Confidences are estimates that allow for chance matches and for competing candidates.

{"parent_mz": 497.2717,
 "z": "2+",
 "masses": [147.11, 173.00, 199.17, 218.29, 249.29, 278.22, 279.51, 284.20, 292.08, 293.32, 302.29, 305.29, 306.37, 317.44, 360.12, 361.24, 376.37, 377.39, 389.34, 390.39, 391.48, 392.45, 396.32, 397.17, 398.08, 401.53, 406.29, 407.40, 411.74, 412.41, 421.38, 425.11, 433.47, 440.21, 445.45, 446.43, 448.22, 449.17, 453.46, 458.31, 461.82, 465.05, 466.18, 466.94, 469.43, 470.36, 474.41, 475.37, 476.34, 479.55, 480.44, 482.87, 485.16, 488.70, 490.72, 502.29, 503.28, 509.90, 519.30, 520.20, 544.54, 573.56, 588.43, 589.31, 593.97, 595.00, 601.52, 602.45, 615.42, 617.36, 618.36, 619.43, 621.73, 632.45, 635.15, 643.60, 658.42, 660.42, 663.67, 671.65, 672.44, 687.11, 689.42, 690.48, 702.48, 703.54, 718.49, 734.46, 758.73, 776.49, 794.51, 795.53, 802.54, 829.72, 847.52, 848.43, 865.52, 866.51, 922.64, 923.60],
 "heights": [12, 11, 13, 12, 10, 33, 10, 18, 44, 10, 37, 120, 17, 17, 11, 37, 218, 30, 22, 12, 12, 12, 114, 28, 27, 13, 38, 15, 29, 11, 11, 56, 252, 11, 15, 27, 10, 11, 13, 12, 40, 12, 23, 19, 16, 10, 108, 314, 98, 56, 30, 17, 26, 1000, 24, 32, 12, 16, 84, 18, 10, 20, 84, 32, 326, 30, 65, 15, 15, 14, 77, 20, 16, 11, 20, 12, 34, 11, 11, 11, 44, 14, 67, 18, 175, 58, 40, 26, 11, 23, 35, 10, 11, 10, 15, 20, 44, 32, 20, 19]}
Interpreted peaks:
488.70: precursor-H2O²⁺
475.37: y5
433.47: y8²⁺
376.37: y4
702.48: y7
305.29: y3
476.34: y5+i
519.30: b5
588.43: y6
618.36: b6
689.42: b7
703.54: y7+i
865.52: y8
292.08: b3
672.44: b7-NH3
461.82: y9²⁺
406.29: b4
502.29: b5-NH3
866.51: y8+i
589.31: y6+i
377.39: y4+i
776.49: b8
389.34: b4-NH3
619.43: b6+i
848.43: y8-NH3
520.20: b5+i
690.48: b7+i
407.40: b4+i
503.28: b5-NH3+i
Peptide candidates:
* AGYNLVASAK - 99%
Modifications: none; Chemical formula: C44H72N12O14; Monoisotopic mass: 992.5291 Da; Share of listed intensity explained: 62%; Bond coverage: 8 of 9; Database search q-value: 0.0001; Precursor neutral mass: 992.529 Da

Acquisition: The study's record names Bathymodiolus thermophilus and Bathymodiolus azoricus. The sample: material: gill tissue. The digest was prepared with trypsin. Fragments were measured at unit resolution, so match them within 0.5 m/z.